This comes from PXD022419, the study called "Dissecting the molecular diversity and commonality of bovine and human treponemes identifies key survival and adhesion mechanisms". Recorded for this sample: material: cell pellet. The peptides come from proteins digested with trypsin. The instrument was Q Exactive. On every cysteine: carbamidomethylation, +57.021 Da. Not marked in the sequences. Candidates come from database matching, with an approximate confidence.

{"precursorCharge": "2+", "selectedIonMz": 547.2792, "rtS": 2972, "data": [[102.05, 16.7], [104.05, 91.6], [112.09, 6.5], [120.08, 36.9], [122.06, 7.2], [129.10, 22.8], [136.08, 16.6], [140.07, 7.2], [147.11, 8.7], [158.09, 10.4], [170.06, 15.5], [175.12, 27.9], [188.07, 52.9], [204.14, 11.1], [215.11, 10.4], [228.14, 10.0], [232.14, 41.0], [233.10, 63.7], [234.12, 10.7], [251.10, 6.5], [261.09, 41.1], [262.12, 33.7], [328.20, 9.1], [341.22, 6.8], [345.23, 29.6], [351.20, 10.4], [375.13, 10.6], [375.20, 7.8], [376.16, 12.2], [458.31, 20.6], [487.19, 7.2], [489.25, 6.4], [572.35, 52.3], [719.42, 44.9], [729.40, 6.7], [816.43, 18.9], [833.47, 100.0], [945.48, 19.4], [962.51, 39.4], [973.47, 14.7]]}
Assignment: MENFNLIGR
Estimated confidence: 99%
Calculated mass: 1092.5386 Da
Precursor error: +4.8 ppm
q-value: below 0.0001
Source protein: Alkyl hydroperoxide reductase C (ahpC, A0A0B7GXQ1)
Position in protein: 1-9
Neutral mass: 1092.544 Da
Fragment ions: 102.05: imm E, 104.05: imm M, 112.09: imm R-NH3, 120.08: imm F, 158.09: y1-NH3, 175.12: y1, 215.11: y2-NH3, 228.14: int(NL), 232.14: y2, 233.10: a2, 234.12: int(NF-CO), 261.09: b2, 262.12: int(NF), 328.20: y3-NH3, 341.22: int(NLI), 345.23: y3, 375.13: b3, 375.20: int(FNL), 376.16: int(NFN), 458.31: y4, 489.25: int(NFNL), 572.35: y5, 719.42: y6, 816.43: y7-NH3, 833.47: y7, 945.48: y8-NH3, 962.51: y8